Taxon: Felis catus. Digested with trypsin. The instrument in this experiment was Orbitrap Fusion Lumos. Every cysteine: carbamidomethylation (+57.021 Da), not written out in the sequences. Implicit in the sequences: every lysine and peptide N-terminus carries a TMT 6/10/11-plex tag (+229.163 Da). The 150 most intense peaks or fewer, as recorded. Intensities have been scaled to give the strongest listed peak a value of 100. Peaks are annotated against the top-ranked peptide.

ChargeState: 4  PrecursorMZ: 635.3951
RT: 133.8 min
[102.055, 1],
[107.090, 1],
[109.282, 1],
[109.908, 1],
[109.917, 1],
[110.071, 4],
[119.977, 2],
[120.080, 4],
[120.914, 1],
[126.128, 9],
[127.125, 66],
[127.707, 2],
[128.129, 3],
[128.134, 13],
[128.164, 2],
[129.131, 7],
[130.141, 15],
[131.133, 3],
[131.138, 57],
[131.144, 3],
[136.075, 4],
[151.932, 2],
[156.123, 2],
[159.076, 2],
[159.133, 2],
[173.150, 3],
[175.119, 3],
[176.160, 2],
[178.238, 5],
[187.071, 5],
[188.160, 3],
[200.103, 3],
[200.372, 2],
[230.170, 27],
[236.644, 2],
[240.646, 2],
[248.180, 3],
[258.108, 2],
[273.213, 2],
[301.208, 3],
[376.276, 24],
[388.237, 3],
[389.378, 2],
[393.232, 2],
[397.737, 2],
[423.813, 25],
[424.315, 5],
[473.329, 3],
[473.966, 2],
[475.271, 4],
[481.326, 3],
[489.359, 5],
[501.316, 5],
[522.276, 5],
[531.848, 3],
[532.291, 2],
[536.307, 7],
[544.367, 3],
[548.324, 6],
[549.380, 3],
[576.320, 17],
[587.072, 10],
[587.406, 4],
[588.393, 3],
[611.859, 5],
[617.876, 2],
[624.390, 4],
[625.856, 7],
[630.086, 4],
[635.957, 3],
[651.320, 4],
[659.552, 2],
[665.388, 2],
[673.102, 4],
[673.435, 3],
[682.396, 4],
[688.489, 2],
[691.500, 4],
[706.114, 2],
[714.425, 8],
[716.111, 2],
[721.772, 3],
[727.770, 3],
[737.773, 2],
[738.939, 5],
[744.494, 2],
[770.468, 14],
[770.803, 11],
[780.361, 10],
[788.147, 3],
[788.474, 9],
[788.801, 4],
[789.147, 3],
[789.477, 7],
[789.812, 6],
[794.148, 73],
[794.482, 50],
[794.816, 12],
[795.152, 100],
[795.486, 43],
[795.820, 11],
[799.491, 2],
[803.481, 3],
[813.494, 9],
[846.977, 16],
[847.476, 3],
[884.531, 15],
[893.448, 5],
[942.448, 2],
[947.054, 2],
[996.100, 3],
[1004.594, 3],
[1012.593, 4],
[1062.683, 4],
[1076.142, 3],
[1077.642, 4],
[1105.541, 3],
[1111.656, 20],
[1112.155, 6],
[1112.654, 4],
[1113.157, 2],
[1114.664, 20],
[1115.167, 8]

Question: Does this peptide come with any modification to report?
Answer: No, none.

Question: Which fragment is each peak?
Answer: y(1) +K at 376.276, y(2) +L at 489.359, y(3)++ +K at 423.813, y(4)++ +D at 481.326, y(5) +T at 1062.683, y(5)++ at 531.848, y(6)++ +L at 588.393, y(8)+++ +KI at 549.380, y(9)+++ +I at 587.072, y(10)+++ +E at 630.086, y(11)+++ +E at 673.102, y(12)+++ +E at 716.111, b(1) +Y at 393.232, b(2) +E at 522.276, b(3) +E at 651.320, b(4) +E at 780.361, b(5) +I at 893.448, b(6)++ +K at 625.856, b(7)++ +I at 682.396, b(8)++ +L at 738.939, b(10)++ +TD at 846.977, b(12)+++ +KL at 721.772, E immonium at 102.055, Y immonium at 136.075, whole tag at 230.170, tag reporter at 126.128, tag reporter at 127.125, tag reporter at 128.129, tag reporter at 128.134, tag reporter at 129.131, tag reporter at 130.141, tag reporter at 131.133, tag reporter at 131.138, tag reporter at 131.144, y(3)++ isotope at 424.315, y(9)+++ isotope at 587.406, y(11)+++ isotope at 673.435, b(10)++ isotope at 847.476

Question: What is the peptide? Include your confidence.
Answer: YEEEIKILTDKLK (99%)